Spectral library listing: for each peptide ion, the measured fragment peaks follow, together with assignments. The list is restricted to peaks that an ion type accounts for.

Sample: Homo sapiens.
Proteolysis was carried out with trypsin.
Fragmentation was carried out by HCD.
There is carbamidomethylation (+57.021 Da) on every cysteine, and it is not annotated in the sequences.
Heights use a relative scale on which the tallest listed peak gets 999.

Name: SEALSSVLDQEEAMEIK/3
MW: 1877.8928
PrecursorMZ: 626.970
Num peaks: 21
129.102 87 y1-H2O
130.086 78 y1-NH3
147.113 203 y1
189.087 176 a2
217.083 531 b2
244.094 129 internal DQ
260.199 164 y2
288.120 588 b3
373.137 133 internal DQE
401.202 152 b4
520.282 202 y4
538.237 149 y9-NH3++
546.746 196 y9++
591.317 293 y5
656.326 486 b7-H2O
674.339 246 b7
720.359 574 y6
849.407 999 y7
960.435 222 y8-NH3
1092.507 323 y9
1205.568 217 y10
Reliability: 99%

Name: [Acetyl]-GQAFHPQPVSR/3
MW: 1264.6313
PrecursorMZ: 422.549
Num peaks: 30
110.071 345 Imm-H
120.081 140 Imm-F
175.119 107 y1
197.128 38 internal PV
198.123 71 internal PQ-CO
226.118 284 internal PQ
229.641 33 y4++
245.124 19 y2-NH3
257.138 23 internal FH-CO
262.150 41 y2
282.108 20 b3-NH3
285.134 20 internal FH
292.134 41 b5++
299.135 22 b3
333.681 55 y6-NH3++
340.662 24 b6++
342.195 112 y6++
410.723 40 y7++
416.875 21 precursor-NH3+++
418.208 19 a4
429.176 17 b4-NH3
441.246 42 y4-NH3
446.203 101 b4
458.271 999 y4
555.266 58 a5
566.240 75 b5-NH3
569.304 63 y5-NH3
583.259 105 b5
586.329 56 y5
683.383 433 y6
Reliability: 99%

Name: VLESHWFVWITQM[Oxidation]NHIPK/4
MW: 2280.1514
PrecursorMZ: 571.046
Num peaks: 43
110.072 67 Imm-H
120.081 44 Imm-F
129.103 111 y1-H2O
147.113 77 y1
159.092 351 Imm-W
185.165 999 a2
213.160 293 b2
215.140 65 internal IT
225.099 80 internal SH
226.155 170 y2-H2O
243.135 44 internal LE
244.166 774 y2
272.176 119 internal WI-CO
286.155 42 internal VW
300.172 40 internal WI
336.131 104 internal ESH-H2O
354.142 74 internal ESH
357.251 137 y3
460.753 52 y8-CH4SO++
492.752 140 y8++
512.228 56 internal M[Oxidation]NHI
540.222 64 internal ESHW
549.294 120 y9++
608.354 57 y5
618.318 51 y14+++
642.336 138 y10++
690.343 99 y16+++
691.386 55 y6-CH4SO
691.867 45 y11++
692.374 50 y11++ iso1
728.038 100 y17+++
752.376 47 b6
755.389 89 y6
765.404 57 y12++
765.903 74 y12++ iso1
858.439 76 y13++
866.428 40 y7-NH3
883.449 69 y7
899.443 219 b7
920.498 86 y8-CH4SO
970.482 43 y15++
984.496 212 y8
998.513 103 b8
Reliability: 99%

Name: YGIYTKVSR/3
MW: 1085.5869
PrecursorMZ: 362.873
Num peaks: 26
136.077 999 Imm-Y
143.119 226 internal GI-CO
171.114 56 internal GI
175.120 61 y1
193.098 23 a2
221.093 30 b2
230.152 29 internal TK
236.649 14 y4-NH3++
237.125 39 internal YT-CO
245.163 26 y4++
262.153 73 y2
265.121 36 internal YT
295.687 56 y5++
334.179 43 b3
361.222 191 y3
368.214 44 y6-H2O++
377.219 305 y6++
433.762 51 y7++
453.267 37 y8-H2O++
462.273 287 y8++
489.319 198 y4
572.358 24 y5-H2O
590.367 331 y5
735.421 31 y6-H2O
736.411 25 y6-NH3
753.431 357 y6
Reliability: 99%